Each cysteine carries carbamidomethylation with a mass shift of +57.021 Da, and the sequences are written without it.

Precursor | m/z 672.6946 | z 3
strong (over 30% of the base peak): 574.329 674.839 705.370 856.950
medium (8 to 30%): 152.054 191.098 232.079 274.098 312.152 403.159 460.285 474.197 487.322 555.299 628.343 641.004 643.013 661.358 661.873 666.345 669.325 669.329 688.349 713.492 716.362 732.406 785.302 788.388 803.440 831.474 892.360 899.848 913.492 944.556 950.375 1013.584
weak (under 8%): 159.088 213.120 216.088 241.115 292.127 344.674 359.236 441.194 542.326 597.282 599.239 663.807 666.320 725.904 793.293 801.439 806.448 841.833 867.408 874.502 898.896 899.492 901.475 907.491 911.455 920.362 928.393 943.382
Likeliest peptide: RPDTAGAIELKGIGAFDITA
Confidence: high, 90%
Intensity explained: 21%
Taxon: Pseudomonas phage
Neutral mass: 2015.062 Da
Residues whose order the peaks leave open: R1-A7, I8-E9, L10-I13, G14-A15, F16-D17, T19-A20
Identified fragments: 669.329 [b7]; 911.455 [b9]; 661.873 [b13^2]; 725.904 [b15^2]; 856.950 [b17^2]; 913.492 [b18^2]

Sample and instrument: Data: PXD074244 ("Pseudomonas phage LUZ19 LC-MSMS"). The material is from Pseudomonas phage LUZ19. Cleaved with trypsin. The spectra were recorded on impact II.